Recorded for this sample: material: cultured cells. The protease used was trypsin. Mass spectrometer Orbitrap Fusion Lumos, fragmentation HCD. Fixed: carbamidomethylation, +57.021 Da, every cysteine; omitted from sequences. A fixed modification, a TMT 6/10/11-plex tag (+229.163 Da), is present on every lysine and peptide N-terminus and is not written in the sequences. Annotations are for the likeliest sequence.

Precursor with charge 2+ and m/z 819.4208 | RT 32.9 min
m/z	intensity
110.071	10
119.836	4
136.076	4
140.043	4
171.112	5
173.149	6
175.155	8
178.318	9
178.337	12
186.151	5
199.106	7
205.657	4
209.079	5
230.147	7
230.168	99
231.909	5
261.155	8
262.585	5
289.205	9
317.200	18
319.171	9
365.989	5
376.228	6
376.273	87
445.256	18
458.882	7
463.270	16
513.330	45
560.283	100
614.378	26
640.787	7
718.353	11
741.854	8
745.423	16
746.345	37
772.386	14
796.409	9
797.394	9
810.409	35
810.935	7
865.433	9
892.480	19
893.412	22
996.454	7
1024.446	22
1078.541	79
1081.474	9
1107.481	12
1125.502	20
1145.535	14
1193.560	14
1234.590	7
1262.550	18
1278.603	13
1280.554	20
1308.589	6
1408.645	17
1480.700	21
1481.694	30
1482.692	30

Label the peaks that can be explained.
376.273 y1 +K, 513.330 y2 +H, 614.378 y3 +T, 745.423 y4 +M, 892.480 y5 +F, 1078.541 y7 +GE, 1193.560 y8 +N[Deamidated], 317.200 b1 +S, 445.256 b2 +Q, 560.283 b3 +N[Deamidated], 746.345 b5 +GE, 893.412 b6 +F, 1024.446 b7 +M, 1125.502 b8 +T, 1262.550 b9 +H, 1107.481 b8-H2O, 289.205 a1, 718.353 a5, 996.454 a7, 810.409 parent-H2O++, 110.071 immonium H, 230.168 intact tag

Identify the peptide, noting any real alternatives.
SQN[Deamidated]GEFMTHK
Chance of being right: 99%

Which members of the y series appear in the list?
y1, y2, y3, y4, y5, y7 and y8.